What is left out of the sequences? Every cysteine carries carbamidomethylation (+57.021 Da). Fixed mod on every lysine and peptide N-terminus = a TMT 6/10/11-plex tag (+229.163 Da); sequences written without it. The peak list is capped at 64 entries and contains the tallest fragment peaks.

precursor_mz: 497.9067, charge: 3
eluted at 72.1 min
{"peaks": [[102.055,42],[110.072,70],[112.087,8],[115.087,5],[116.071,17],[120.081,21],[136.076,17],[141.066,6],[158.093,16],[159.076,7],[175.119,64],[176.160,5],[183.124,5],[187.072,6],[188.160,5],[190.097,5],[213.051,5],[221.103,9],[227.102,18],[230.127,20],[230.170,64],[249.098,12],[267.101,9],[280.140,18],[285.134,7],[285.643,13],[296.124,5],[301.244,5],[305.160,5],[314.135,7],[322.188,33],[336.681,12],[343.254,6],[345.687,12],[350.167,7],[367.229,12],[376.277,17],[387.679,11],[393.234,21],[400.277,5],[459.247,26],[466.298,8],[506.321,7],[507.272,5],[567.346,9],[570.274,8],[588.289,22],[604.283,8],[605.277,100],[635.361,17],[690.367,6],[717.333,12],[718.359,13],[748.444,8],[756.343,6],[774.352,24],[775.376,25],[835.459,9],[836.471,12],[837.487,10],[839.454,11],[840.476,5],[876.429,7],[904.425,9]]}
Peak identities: b3 at 605.277, imm(H) at 110.072, cleaved tag at 230.170, y1 at 175.119, imm(E) at 102.055, y2 at 322.188, y3 at 459.247, b5 at 775.376, y6 at 774.352, y4 at 588.289, imm(F) at 120.081, b1 at 393.234, y3(2+) at 230.127, imm(Y) at 136.076, y1-17 at 158.093, y4-18(2+) at 285.643, b4 at 718.359, y5 at 717.333, y6(2+) at 387.679, b6 at 904.425, imm(R-17) at 112.087, y4-18 at 570.274, a6 at 876.429, internal-GE-28 at 159.076, internal-HF at 285.134, y5-18(2+) at 350.167, a4 at 690.367, internal-GE at 187.072, y6-18 at 756.343, internal-N(-nh3)D at 213.051, y2-17 at 305.160
Possible sequences:
* YN(-nh3)DLGEEHFR (prob. 0.65)
Precursor neutral mass: 1490.698 Da

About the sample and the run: The sample was taken from Canis lupus familiaris. Protein digestion was performed with trypsin. MS/MS acquired on Q Exactive Plus.